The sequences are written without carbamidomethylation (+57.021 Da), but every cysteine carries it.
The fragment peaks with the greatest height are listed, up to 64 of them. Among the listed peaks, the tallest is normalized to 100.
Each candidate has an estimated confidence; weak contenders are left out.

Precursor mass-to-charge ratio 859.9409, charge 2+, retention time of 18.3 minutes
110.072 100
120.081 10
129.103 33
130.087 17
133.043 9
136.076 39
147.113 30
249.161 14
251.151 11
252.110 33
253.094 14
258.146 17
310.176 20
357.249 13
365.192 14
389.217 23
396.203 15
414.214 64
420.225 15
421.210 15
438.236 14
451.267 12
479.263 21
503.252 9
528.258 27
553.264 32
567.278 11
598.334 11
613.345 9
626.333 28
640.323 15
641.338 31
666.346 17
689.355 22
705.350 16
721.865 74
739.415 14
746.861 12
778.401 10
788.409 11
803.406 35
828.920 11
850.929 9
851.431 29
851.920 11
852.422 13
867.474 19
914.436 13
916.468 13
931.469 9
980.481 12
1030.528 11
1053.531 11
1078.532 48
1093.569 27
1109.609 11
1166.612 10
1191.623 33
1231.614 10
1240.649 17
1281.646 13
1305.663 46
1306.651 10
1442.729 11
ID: YLHNIFQHIDQYK (very high)
Mods: none
Calculated mass: 1717.8576 Da
Precursor mass error: +5.6 ppm
Matched intensity: 73%
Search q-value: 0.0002
Protein: Osmiophilic body protein G377 (PF3D7_1250100, Q8I4T3)
Residues: 3052-3064
Protein's organism: Plasmodium falciparum
Neutral mass: 1717.867 Da
Fragment ions: y1 = 147.113; y2 = 310.176; y3 = 438.236; y4 = 553.264; y5 = 666.346; y6 = 803.406; y7 = 931.469; y8 = 1078.532; y9 = 1191.623; y10 = 1305.663; y11 = 1442.729; y11++ = 721.865; y12++ = 778.401; b3 = 414.214; b4 = 528.258; b5 = 641.338; b6 = 788.409; b7 = 916.468; b8 = 1053.531; b9 = 1166.612; b10 = 1281.646; b11++ = 705.350; y1-H2O = 129.103; y1-NH3 = 130.087; y3-H2O = 420.225; y3-NH3 = 421.210; y7-NH3 = 914.436; b3-H2O = 396.203; a2 = 249.161; a5 = 613.345; p-H2O++ = 850.929; p-NH3++ = 851.431; internal LH = 251.151; internal HN = 252.110; internal LHN = 365.192; internal IFQ = 389.217; immonium H = 110.072; immonium F = 120.081; immonium Y = 136.076

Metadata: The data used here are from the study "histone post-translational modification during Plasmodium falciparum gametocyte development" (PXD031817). Sample species: Plasmodium falciparum 3D7. Experimental condition: strain: 3D7; material: gametocytes; extract: acid-extracted histones, in-gel digest. Peptides were generated by digestion with trypsin. Recorded on Q Exactive Plus.